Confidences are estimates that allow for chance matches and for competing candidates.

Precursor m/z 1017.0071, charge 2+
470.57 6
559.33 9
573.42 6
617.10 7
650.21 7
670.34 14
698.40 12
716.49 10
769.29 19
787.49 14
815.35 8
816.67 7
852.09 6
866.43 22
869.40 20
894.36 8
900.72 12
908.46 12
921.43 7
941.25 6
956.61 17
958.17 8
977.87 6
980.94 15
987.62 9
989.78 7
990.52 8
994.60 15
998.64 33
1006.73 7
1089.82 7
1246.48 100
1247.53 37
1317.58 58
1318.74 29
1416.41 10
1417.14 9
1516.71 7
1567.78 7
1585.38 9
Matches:
1. EVSATEVAPVEDEAASSLTK 90%
Calculated mass: 2031.9848 Da
Bonds covered: 4 of 19
Measured neutral mass: 2032.000 Da
Order taken from the database: E1-E6, P9-E11, D12-K20
Peak assignments: 1246.48 y(12), 1317.58 y(13), 1247.53 y(12) 13C, 1318.74 y(13) 13C, 866.43 b(9)-H2O, 769.29 b(8)-H2O, 787.49 b(8), 698.40 b(7)-H2O, 1416.41 y(14), 716.49 b(7), 650.21 y(13)-H2O++, 1567.78 b(16)-H2O, 921.43 y(9), 617.10 b(6)

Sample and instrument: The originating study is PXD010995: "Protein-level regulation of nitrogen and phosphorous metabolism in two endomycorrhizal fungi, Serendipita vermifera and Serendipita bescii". The sample was taken from Serendipita vermifera MAFF 305830. The sample: method: 2D LC-MS/MS, LTQ Orbitrap. Proteins were proteolysed with trypsin. Fragment masses are of low resolution, good to about 0.5 m/z.